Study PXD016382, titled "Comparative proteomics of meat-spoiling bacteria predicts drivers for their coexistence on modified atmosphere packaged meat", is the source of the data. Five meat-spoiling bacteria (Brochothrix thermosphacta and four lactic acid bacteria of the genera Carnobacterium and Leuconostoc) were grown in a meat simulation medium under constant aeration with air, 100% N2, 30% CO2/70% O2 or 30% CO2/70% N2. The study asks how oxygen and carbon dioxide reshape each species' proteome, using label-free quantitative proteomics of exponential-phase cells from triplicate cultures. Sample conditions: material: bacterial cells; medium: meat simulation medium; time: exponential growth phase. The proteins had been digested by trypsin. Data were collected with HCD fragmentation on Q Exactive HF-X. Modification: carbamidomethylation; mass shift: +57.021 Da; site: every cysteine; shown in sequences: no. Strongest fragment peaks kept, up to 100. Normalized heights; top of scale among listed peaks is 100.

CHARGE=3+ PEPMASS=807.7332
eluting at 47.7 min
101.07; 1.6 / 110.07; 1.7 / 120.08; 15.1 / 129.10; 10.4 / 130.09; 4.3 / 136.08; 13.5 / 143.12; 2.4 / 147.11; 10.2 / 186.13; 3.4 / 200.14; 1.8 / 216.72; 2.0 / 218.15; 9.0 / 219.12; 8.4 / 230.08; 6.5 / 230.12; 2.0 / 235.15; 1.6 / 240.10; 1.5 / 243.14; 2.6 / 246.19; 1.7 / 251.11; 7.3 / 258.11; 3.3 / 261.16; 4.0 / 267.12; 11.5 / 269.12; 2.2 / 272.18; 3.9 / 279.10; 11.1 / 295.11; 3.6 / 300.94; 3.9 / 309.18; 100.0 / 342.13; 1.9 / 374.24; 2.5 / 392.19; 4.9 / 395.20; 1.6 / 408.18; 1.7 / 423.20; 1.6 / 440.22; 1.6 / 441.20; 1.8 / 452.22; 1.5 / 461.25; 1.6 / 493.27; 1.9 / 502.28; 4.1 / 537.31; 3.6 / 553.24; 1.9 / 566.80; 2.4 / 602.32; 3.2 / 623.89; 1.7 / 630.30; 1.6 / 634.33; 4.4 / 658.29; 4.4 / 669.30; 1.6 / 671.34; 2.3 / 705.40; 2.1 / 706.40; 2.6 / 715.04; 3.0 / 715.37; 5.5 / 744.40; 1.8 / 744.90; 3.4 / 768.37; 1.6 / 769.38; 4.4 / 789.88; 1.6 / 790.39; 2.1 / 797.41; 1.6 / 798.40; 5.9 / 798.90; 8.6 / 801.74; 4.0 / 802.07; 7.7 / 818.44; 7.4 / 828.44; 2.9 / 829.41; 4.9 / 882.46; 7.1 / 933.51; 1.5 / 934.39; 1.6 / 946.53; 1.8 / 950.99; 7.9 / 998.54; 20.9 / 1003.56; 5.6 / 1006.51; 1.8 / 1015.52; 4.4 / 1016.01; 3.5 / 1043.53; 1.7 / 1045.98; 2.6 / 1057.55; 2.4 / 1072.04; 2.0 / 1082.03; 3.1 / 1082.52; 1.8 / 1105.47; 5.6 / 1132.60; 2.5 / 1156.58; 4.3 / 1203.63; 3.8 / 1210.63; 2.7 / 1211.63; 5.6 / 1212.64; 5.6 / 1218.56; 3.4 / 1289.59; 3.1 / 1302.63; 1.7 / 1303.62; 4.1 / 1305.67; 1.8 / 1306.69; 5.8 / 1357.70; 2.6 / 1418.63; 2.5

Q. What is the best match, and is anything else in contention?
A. DYLEHFENGLAEGKTEEQIAK
Match probability: 99%

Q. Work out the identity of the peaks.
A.
m/z 101.07: immonium Q
m/z 110.07: immonium H
m/z 120.08: immonium F
m/z 129.10: y1-H2O
m/z 130.09: y1-NH3
m/z 136.08: immonium Y
m/z 147.11: y1
m/z 200.14: y2-H2O
m/z 218.15: y2
m/z 240.10: int AEG-H2O
m/z 251.11: a2
m/z 258.11: int AEG
m/z 279.10: b2
m/z 392.19: b3
m/z 493.27: y9-H2O++
m/z 502.28: y9++
m/z 553.24: b9++
m/z 566.80: y10++
m/z 602.32: y11++
m/z 658.29: b5
m/z 715.04: y19+++
m/z 715.37: y19+++ iso1
m/z 744.40: y14++
m/z 801.74: precursor-H2O+++
m/z 802.07: precursor-NH3+++
m/z 818.44: y7
m/z 882.46: y16++
m/z 946.53: y8
m/z 950.99: y17++
m/z 1003.56: y9
m/z 1006.51: y18-H2O++
m/z 1015.52: y18++
m/z 1045.98: b18++
m/z 1072.04: y19++
m/z 1105.47: b9
m/z 1132.60: y10
m/z 1203.63: y11
m/z 1218.56: b10
m/z 1289.59: b11
m/z 1418.63: b12